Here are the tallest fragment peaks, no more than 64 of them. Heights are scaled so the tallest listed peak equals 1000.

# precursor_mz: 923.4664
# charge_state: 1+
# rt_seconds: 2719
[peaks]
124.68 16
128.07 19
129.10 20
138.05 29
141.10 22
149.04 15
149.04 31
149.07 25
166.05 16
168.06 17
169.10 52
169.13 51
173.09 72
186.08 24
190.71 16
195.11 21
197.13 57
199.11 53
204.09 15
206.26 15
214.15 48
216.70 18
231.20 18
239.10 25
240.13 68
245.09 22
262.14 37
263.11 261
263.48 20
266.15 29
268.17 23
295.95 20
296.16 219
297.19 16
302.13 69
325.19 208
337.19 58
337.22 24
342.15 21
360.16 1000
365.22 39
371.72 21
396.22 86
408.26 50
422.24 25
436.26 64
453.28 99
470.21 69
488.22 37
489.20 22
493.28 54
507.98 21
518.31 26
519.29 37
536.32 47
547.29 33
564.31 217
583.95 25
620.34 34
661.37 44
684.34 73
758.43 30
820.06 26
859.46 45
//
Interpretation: APAPVQPPM(ox)
Confidence: 99%
Formula: C41H66N10O12S
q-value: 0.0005
From protein: AT-rich interactive domain-containing protein 1A (ARID1A, O14497)
Location: 1626-1634
Taxon: Homo sapiens
Order not fixed by the main ion series: A1-P2
Peak identities: a2 = 141.10 | y1 = 166.05 | b2 = 169.10 | internal PV-CO = 169.13 | internal PP = 195.11 | internal PV = 197.13 | y2-CH4SO = 199.11 | b3 = 240.13 | y2-H2O = 245.09 | y2 = 263.11 | internal PAP = 266.15 | internal APV = 268.17 | y3-CH4SO = 296.16 | internal PVQ = 325.19 | b4 = 337.19 | y3-H2O = 342.15 | y3 = 360.16 | internal PAPV = 365.22 | internal APVQ = 396.22 | a5 = 408.26 | internal PVQP = 422.24 | b5 = 436.26 | y4-H2O = 470.21 | y4 = 488.22 | internal PAPVQ = 493.28 | internal PVQPP = 519.29 | a6 = 536.32 | b6-NH3 = 547.29 | b6 = 564.31 | y6-CH4SO = 620.34 | b7 = 661.37 | y6 = 684.34 | precursor-CH4SO = 859.46

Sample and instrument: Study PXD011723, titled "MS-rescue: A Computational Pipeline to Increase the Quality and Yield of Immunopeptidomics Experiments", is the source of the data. The biological material was derived from Homo sapiens. Digestion enzyme: none used. Instrument for these spectra: Orbitrap Fusion Lumos.